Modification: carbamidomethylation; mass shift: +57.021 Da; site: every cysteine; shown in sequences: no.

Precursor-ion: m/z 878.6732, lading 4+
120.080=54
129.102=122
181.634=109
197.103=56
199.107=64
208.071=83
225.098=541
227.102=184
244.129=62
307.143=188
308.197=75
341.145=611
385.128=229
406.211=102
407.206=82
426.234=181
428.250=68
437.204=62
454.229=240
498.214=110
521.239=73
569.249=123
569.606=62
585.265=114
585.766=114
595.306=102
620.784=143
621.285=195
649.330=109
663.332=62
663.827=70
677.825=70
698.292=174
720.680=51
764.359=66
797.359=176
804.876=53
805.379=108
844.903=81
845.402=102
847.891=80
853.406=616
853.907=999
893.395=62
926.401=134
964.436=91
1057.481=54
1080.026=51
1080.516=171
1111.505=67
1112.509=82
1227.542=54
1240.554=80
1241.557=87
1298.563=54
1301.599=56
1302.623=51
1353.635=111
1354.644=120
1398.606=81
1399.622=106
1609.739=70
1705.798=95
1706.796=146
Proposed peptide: SHCIAEVEKDAIPENLPPLTADFAEDKDVCK
Assignment confidence: very strong, 99%
Mods: only the fixed ones
Formula: C151H239N39O53S2
Precursor error: -0.3 ppm
Matched intensity: 79%
Cleavages seen: 21 of 30
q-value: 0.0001
Protein match: Albumin (ALB, P02769)
Measured neutral mass: 3510.664 Da
Fragment annotation: 120.080 is imm. F; 129.102 is y1-H2O+; 197.103 is a2+; 199.107 is internal PE-CO; 225.098 is b2+; 227.102 is internal PE; 244.129 is internal KD; 307.143 is y2+; 308.197 is internal LPP; 341.145 is internal PEN; 385.128 is b3+; 406.211 is y3+; 428.250 is internal KDAI; 454.229 is internal IPEN; 498.214 is b4+; 521.239 is y4+; 569.249 is b5+; 585.265 is b10++; 585.766 is b10++ isotope; 595.306 is internal PPLTAD; 620.784 is b11++; 621.285 is b11++ isotope; 649.330 is y5+; 698.292 is b6+; 764.359 is y6+; 797.359 is b7+; 804.876 is y14++; 853.406 is y15++; 853.907 is y15++ isotope; 893.395 is y7+; 926.401 is b8+; 964.436 is y8+; 1080.026 is y19++; 1111.505 is y9+; 1112.509 is y9+ isotope; 1240.554 is b11+; 1241.557 is b11+ isotope; 1353.635 is b12+; 1354.644 is b12+ isotope; 1398.606 is y12+; 1705.798 is y15+; 1706.796 is y15+ isotope

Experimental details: Taxonomy: Mus musculus. Recorded for this sample: material: keratinocytes; genotype: Cre-inducible TurboID-MAP3K1 transgenic. The digestion used trypsin. Which instrument and fragmentation? Orbitrap Eclipse and HCD.